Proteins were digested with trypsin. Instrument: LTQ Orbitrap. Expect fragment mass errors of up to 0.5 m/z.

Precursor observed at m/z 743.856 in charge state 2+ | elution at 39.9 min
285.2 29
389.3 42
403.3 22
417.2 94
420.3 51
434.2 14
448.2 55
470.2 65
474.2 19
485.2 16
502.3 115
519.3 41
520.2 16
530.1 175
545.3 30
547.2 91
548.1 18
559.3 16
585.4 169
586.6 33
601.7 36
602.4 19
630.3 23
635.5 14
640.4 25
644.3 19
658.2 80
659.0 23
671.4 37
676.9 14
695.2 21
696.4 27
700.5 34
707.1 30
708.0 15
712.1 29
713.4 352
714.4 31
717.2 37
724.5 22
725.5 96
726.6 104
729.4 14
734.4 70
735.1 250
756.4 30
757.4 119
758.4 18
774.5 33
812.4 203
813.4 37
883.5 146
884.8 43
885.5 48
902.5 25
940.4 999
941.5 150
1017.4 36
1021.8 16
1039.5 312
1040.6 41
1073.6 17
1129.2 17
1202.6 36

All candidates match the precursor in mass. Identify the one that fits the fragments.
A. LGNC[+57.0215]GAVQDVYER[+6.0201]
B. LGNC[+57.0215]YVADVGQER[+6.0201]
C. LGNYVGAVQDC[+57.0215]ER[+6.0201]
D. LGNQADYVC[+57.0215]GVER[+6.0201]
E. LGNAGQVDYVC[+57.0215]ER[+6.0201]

C.

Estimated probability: 99%
Fragment assignments: b(3) (285.2), a(4) (420.3), b(4) (448.2), y(3) (470.2), a(5) (519.3), b(5)-NH3 (530.1), b(5) (547.2), b(5) iso1 (548.1), y(4) (585.4), y(4) iso1 (586.6), y(10)²⁺ (601.7), b(7)-NH3 (658.2), y(5)-H2O (695.2), y(5)-NH3 (696.4), y(5) (713.4), y(5) iso1 (714.4), parent-H2O²⁺ (735.1), b(8)-H2O (756.4), b(8)-NH3 (757.4), b(8)-NH3 iso1 (758.4), b(8) (774.5), y(6) (812.4), y(6) iso1 (813.4), y(7) (883.5), b(9)-NH3 (885.5), b(9) (902.5), y(8) (940.4), y(8) iso1 (941.5), b(10) (1017.4), y(9) (1039.5), y(9) iso1 (1040.6), y(10) (1202.6)